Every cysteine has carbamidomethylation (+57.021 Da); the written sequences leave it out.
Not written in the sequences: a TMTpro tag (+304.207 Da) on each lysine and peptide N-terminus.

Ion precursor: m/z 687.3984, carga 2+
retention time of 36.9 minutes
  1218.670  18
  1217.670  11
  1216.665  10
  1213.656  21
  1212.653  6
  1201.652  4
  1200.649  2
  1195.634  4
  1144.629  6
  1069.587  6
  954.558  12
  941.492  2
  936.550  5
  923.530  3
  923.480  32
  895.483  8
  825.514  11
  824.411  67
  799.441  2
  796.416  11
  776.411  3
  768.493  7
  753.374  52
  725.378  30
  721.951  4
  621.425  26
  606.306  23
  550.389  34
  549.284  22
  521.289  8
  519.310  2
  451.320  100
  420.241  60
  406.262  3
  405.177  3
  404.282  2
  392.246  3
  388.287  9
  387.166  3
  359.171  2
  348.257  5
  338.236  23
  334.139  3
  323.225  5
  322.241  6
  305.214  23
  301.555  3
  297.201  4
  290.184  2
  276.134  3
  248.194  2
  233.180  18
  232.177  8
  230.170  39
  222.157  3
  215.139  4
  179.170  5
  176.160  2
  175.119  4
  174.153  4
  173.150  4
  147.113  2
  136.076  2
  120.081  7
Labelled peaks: [(451.320, "y(1)"), (550.389, "y(2)"), (621.425, "y(3)"), (768.493, "y(4)"), (825.514, "y(5)"), (954.558, "y(6)"), (420.241, "b(1)"), (549.284, "b(2)"), (606.306, "b(3)"), (753.374, "b(4)"), (824.411, "b(5)"), (923.480, "b(6)"), (936.550, "y(6)-H2O"), (392.246, "a(1)"), (521.289, "a(2)"), (725.378, "a(4)"), (796.416, "a(5)"), (895.483, "a(6)"), (276.134, "internal GFA"), (334.139, "internal EGF"), (405.177, "internal EGFA"), (120.081, "Imm-F"), (305.214, "whole tag")]
Proposed peptide: DEGFAVK [99%]
Mods: only the fixed ones | Formula: C50[13C]14H102N10[15N]4O18 | Bond coverage: 6 of 6 | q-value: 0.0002 | Species: Rattus norvegicus | Measured neutral mass: 1372.782 Da | Order not shown by the fragments: none

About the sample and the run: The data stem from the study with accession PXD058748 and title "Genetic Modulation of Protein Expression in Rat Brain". The sample was obtained from Rattus norvegicus. Conditions of this sample: material: whole brain. Protein cleavage by trypsin. Spectra from Orbitrap Fusion, fragmentation method HCD.